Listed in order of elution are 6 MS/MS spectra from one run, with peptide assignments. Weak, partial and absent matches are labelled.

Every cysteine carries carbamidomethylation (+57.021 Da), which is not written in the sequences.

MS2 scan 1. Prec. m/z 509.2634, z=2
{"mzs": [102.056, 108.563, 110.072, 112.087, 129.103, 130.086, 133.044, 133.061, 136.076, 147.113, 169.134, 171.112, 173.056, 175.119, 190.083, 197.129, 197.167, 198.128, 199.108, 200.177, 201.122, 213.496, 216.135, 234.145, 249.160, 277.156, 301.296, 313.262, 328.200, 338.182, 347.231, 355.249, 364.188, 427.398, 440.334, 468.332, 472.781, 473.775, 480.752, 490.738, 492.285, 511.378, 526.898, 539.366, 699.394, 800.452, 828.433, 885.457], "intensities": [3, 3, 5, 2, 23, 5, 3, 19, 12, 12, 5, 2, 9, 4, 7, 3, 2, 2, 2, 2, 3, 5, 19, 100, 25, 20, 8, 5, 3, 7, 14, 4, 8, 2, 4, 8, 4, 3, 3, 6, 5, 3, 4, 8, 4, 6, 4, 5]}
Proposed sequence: RVVIACEGN
Probability: 99%
Bond coverage: 6 of 8; Order not shown by the fragments: R1-V3
Fragment ions:
m/z 102.06: Imm-E
m/z 112.09: Imm-R-NH3
m/z 133.04: Imm-C(cam)
m/z 133.06: y1
m/z 173.06: y2-NH3
m/z 190.08: y2
m/z 355.25: b3
m/z 440.33: a4
m/z 468.33: b4
m/z 539.37: b5
m/z 699.39: b6
m/z 828.43: b7
m/z 885.46: b8

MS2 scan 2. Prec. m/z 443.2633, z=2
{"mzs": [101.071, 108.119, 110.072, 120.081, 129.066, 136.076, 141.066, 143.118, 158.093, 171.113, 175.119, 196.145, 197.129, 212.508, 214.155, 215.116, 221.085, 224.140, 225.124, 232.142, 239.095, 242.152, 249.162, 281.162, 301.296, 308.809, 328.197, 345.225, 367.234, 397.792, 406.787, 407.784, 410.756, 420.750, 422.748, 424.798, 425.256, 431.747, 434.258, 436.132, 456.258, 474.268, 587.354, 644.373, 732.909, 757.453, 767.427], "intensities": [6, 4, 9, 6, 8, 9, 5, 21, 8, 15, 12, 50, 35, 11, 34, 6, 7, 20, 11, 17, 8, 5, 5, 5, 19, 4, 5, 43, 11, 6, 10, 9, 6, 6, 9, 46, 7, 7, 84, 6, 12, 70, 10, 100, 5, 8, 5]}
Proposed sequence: QIGLELGR
Probability: 50%
Lower-ranked matches: QLGLELGR 50%
These differ only by I and L, which have the same mass.
Fragment ions under the best match:
m/z 101.07: a1
m/z 143.12: int IG-CO
m/z 158.09: y1-NH3
m/z 171.11: int IG
m/z 175.12: y1
m/z 214.16: a2
m/z 215.12: y2-NH3
m/z 224.14: b2-H2O
m/z 225.12: b2-NH3
m/z 232.14: y2
m/z 242.15: b2
m/z 281.16: b3-H2O
m/z 328.20: y3-NH3
m/z 345.23: y3
m/z 434.26: p-H2O++
m/z 456.26: y4-H2O
m/z 474.27: y4
m/z 587.35: y5
m/z 644.37: y6
m/z 757.45: y7

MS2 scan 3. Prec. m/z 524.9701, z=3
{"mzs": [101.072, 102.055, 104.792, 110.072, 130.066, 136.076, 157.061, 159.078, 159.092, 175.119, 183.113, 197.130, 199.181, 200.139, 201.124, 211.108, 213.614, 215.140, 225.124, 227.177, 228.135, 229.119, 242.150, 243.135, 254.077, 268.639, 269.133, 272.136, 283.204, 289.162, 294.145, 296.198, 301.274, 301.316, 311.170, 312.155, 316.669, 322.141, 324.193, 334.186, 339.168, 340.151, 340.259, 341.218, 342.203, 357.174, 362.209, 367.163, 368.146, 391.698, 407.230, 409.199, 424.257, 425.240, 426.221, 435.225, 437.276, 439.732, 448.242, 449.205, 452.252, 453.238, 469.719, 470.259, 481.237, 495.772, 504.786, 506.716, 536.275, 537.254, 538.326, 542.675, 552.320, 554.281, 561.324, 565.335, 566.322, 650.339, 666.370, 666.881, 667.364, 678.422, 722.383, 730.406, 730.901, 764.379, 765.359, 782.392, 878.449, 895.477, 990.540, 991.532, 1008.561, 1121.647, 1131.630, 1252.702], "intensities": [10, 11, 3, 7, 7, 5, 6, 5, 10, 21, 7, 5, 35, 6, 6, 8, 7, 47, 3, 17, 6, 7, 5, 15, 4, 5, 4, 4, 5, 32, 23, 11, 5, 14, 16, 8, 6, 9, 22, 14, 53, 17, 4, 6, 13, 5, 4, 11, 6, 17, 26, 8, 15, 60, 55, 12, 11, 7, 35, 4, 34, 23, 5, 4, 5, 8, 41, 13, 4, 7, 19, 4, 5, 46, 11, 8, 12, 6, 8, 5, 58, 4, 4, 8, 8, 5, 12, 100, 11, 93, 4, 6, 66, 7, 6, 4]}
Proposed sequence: no confident match

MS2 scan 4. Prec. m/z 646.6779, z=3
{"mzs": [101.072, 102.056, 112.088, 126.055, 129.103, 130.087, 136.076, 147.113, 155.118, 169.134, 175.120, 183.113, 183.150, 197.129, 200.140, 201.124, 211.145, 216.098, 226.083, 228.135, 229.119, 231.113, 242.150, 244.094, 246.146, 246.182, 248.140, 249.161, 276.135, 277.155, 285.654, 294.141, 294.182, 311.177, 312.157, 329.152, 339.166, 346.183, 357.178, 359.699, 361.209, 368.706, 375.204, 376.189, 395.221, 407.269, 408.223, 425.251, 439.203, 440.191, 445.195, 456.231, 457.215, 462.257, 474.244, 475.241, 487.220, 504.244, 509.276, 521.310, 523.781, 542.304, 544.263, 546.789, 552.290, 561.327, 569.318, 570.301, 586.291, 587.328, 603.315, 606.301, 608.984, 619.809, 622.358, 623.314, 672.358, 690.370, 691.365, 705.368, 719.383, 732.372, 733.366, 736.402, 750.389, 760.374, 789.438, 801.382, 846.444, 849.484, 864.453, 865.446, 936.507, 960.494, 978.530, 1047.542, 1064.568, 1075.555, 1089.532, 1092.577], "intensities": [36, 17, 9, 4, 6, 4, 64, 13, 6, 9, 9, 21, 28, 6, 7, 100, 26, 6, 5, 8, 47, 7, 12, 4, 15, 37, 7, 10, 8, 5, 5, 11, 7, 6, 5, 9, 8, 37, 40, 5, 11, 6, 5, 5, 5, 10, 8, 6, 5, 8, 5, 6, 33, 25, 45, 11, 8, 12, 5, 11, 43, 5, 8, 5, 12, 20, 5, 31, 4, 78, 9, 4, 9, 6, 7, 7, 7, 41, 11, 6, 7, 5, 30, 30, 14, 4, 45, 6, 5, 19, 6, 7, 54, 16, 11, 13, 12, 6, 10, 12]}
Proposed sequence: no reliable match

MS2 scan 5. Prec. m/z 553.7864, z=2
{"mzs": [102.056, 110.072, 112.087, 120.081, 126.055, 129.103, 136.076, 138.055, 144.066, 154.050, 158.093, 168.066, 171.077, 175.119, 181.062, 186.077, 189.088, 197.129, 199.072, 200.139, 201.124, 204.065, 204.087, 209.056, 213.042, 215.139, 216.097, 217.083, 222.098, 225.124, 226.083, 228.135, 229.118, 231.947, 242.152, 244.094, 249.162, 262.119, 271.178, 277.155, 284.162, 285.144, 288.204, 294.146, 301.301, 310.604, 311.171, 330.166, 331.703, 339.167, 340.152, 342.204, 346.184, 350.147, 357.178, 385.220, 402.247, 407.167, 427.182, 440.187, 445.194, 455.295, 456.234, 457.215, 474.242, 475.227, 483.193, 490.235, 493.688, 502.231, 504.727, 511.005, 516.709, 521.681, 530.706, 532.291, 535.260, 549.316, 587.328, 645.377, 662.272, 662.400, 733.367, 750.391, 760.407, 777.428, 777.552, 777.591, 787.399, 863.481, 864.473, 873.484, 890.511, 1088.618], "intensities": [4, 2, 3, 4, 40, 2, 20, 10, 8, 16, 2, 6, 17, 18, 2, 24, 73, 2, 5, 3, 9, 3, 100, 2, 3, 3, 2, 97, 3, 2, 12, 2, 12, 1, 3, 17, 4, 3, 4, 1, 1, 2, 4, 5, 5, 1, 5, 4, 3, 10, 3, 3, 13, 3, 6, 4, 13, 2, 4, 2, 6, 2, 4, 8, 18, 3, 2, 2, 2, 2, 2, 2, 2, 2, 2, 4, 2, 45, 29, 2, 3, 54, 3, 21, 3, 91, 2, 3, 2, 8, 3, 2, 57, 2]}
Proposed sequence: ENLYLQGNR
Probability: 99%
Bond coverage: 6 of 8; Order not shown by the fragments: E1-N2, G7-N8
Fragment ions:
m/z 102.06: a1
m/z 112.09: Imm-R-NH3
m/z 136.08: Imm-Y
m/z 158.09: y1-NH3
m/z 175.12: y1
m/z 216.10: a2
m/z 226.08: b2-H2O
m/z 244.09: b2
m/z 339.17: b3-H2O
m/z 340.15: b3-NH3
m/z 346.18: y3
m/z 357.18: b3
m/z 456.23: y4-H2O
m/z 457.22: y4-NH3
m/z 474.24: y4
m/z 502.23: b4-H2O
m/z 587.33: y5
m/z 733.37: y6-NH3
m/z 750.39: y6
m/z 863.48: y7

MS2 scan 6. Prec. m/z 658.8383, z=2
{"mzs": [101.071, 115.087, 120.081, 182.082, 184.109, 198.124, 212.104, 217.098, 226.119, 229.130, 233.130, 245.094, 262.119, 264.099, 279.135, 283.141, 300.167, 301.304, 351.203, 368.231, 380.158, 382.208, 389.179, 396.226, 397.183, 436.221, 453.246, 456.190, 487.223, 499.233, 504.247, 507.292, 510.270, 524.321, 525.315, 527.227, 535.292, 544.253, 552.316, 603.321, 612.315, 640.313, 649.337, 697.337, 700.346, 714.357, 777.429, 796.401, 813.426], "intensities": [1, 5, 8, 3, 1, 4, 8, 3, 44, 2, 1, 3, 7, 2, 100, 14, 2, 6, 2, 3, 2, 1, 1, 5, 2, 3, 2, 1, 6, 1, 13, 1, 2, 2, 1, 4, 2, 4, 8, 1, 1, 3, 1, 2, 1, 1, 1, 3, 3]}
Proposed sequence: FNPNAIGVPQPY
Probability: 99%
Bond coverage: 6 of 11; Order not shown by the fragments: F1-N2, P3-A5, I6-G7, P9-Q10
Fragment ions:
m/z 101.07: Imm-Q
m/z 120.08: Imm-F
m/z 182.08: y1
m/z 184.11: int NP-CO
m/z 198.12: int PQ-CO
m/z 212.10: int NP
m/z 226.12: int PQ
m/z 245.09: b2-NH3
m/z 262.12: b2
m/z 279.14: y2
m/z 283.14: int PNA
m/z 382.21: int GVPQ
m/z 396.23: int PNAI
m/z 397.18: int NPNA
m/z 453.25: int PNAIG
m/z 456.19: b4-NH3
m/z 487.22: y4-NH3
m/z 504.25: y4
m/z 527.23: b5-NH3
m/z 544.25: b5
m/z 552.32: int PNAIGV
m/z 603.32: y5
m/z 640.31: b6-NH3
m/z 697.34: b7-NH3
m/z 714.36: b7
m/z 796.40: b8-NH3
m/z 813.43: b8

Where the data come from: Source organism: Homo sapiens. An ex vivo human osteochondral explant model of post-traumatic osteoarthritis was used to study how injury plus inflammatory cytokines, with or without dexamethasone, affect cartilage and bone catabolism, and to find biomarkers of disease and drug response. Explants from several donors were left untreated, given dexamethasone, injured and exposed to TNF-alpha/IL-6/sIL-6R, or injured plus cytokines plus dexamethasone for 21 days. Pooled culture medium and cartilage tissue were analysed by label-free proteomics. Sample details: material: articular cartilage; clinical group: normal (Collins grade 0-1); treatment: no treatment; time: 21 days culture; medium: low-glucose phenol red-free DMEM. Digested with trypsin. Which instrument and fragmentation? Q Exactive HF-X and HCD.